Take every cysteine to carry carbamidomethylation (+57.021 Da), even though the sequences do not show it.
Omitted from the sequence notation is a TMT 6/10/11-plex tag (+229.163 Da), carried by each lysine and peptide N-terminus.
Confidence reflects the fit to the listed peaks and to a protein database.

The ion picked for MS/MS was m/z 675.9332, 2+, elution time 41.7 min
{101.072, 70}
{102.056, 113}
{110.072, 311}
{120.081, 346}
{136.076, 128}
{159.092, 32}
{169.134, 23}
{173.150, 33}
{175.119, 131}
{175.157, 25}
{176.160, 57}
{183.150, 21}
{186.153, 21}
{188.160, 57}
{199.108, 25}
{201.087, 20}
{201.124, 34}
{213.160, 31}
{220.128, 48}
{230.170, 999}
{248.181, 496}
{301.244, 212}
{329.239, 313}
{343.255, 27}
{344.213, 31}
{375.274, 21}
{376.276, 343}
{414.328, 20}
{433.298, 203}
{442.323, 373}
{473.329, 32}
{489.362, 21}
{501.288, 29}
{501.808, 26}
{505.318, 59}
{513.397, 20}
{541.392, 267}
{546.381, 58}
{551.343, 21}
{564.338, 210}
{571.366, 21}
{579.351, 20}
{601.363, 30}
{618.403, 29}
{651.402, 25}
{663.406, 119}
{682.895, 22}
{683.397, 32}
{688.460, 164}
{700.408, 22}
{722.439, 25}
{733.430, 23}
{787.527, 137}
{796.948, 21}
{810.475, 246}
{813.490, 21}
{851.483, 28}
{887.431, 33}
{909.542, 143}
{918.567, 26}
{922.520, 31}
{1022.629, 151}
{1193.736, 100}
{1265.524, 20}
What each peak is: 376.276: y1 +K, 433.298: y2 +G, 564.338: y3 +M, 663.406: y4 +V, 810.475: y5 +F, 909.542: y6 +V, 1022.629: y7 +L, 329.239: b1 +V, 442.323: b2 +L, 541.392: b3 +V, 688.460: b4 +F, 787.527: b5 +V, 918.567: b6 +M, 301.244: a1, 414.328: a2, 513.397: a3, 213.160: internal LV, 120.081: immonium F, 230.170: cleaved tag
Rank 1: VLVFVMGK - 99%
Modified residues: only the fixed ones
Calculated mass: 1349.8511 Da
Precursor mass error: +0.6 ppm
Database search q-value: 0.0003
Observed mass: 1349.852 Da

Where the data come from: In terms of species, the sample is from Homo sapiens. Enzyme used for proteolysis: trypsin. Fragmentation technique: HCD.